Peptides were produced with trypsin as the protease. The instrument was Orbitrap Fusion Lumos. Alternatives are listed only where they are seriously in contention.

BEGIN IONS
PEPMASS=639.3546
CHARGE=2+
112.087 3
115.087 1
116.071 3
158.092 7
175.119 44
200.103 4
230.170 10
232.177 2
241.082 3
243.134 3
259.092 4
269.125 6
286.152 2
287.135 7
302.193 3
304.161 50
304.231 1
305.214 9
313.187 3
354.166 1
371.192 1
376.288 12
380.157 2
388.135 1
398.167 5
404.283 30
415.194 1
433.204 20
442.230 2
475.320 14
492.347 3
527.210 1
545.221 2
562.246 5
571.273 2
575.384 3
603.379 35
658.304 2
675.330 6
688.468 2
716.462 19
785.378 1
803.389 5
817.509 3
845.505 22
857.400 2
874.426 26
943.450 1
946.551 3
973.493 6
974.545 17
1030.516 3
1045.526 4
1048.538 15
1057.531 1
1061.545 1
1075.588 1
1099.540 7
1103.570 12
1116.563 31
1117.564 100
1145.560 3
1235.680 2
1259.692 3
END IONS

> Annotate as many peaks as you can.
  112.087 imm(R-NH3)
  158.092 y1-NH3
  175.119 y1
  200.103 internal AQ
  241.082 internal EE-H2O
  243.134 internal LE
  259.092 internal EE
  286.152 y2-H2O
  287.135 y2-NH3
  304.161 y2
  305.214 tag ion
  313.187 internal AQL
  371.192 internal QLE
  376.288 a1
  388.135 internal EEE
  404.283 b1
  415.194 y3-H2O
  433.204 y3
  442.230 internal AQLE
  475.320 b2
  545.221 y4-NH3
  562.246 y4
  575.384 a3
  603.379 b3
  658.304 y5-NH3
  675.330 y5
  688.468 a4
  716.462 b4
  785.378 y6-H2O
  803.389 y6
  817.509 a5
  845.505 b5
  857.400 y7-NH3
  874.426 y7
  946.551 a6
  974.545 b6

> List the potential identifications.
[+304.2071]-VAQLEEER (prob. 99%)

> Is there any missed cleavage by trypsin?
None present.